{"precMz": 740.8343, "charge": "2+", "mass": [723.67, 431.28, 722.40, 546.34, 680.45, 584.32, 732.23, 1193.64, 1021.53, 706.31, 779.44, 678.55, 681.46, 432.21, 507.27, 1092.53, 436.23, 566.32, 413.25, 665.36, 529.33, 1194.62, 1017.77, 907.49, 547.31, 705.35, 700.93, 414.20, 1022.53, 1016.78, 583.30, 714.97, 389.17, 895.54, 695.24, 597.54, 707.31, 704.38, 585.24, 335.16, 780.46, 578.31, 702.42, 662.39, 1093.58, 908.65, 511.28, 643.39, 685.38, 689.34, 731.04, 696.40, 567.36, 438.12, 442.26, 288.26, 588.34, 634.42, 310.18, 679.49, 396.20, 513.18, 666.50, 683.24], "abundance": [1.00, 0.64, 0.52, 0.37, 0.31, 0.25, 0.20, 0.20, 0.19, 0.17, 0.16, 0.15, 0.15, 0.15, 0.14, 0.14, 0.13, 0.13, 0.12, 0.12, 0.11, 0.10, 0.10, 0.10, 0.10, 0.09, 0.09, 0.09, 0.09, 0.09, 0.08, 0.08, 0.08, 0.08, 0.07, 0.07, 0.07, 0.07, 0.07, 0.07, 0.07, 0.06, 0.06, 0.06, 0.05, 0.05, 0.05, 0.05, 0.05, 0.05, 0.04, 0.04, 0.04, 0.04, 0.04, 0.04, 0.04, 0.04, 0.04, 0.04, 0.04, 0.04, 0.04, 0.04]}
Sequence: C[Propionamide]LTANQNSAATC[Carbamidomethyl]R, probability 70%; alternatively none of these, probability 30%
Observed mass: 1479.654 Da
Explained peaks: 546.34: a5 | 732.23: p-H2O^2 | 1193.64: y11 | 1021.53: y9 | 779.44: y7 | 507.27: y4 | 1092.53: y10 | 436.23: y3 | 665.36: y6 | 1194.62: y11 M+1 | 907.49: y8 | 1022.53: y9 M+1 | 389.17: b3 | 597.54: y11^2 | 335.16: y2 | 780.46: y7 M+1 | 578.31: y5 | 702.42: b6 | 1093.58: y10 M+1 | 908.65: y8 M+1 | 511.28: y9^2 | 685.38: b6-NH3 | 442.26: b4-H2O | 288.26: b2 | 666.50: y6 M+1

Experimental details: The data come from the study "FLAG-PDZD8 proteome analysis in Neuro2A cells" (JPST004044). This one is from Mus musculus. Sample conditions: strain: Neuro2A; material: cells; extract: FLAG immunoprecipitate. Proteins were cut into peptides with trypsin. Measured on LTQ Orbitrap. Expect fragment mass errors of up to 0.5 m/z.